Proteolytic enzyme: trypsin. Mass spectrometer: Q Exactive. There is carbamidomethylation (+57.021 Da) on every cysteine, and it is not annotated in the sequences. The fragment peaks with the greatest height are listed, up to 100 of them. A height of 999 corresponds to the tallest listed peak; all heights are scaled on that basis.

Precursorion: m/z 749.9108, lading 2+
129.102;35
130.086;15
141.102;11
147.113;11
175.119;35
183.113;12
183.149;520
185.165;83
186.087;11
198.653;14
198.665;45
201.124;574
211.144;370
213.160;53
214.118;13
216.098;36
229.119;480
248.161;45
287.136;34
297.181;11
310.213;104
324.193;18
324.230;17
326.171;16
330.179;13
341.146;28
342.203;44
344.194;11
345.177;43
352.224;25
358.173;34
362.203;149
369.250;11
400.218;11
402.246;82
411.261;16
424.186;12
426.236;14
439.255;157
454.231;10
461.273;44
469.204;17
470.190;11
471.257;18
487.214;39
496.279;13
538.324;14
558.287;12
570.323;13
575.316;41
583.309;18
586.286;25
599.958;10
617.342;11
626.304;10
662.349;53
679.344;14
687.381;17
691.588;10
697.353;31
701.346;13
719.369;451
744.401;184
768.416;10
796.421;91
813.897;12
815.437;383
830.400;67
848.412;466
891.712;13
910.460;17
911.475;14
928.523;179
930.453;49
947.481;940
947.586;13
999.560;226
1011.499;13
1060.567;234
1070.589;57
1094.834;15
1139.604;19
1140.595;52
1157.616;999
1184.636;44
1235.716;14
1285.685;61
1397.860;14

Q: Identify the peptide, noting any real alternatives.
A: DILPIVEGSNVNTK
Confidence: 0.99

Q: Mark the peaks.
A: 147.113 y1 | 248.161 y2 | 362.203 y3 | 461.273 y4 | 575.316 y5 | 662.349 y6 | 719.369 y7 | 848.412 y8 | 947.481 y9 | 1060.567 y10 | 1157.616 y11 | 229.119 b2 | 342.203 b3 | 439.255 b4 | 129.102 y1-H2O | 130.086 y1-NH3 | 344.194 y3-H2O | 345.177 y3-NH3 | 558.287 y5-NH3 | 830.400 y8-H2O | 930.453 y9-NH3 | 1139.604 y11-H2O | 1140.595 y11-NH3 | 324.193 b3-H2O | 201.124 a2 | 411.261 a4 | 183.149 LP-CO internal | 211.144 LP internal | 214.118 NV internal | 216.098 NT internal | 310.213 PIV internal | 324.230 ILP internal | 358.173 GSNV internal | 496.279 PIVEG internal | 583.309 PIVEGS internal
Probable co-eluting peptide: VLTNAAIAGAVDNLR/2 at m/z 749.42, with 175.119 y1 | 213.160 b2 | 402.246 y3 | 570.323 b6 | 687.381 y6 | 744.401 y7 | 815.437 y8 | 928.523 y9 | 999.560 y10 | 1070.589 y11 | 1184.636 y12 | 1285.685 y13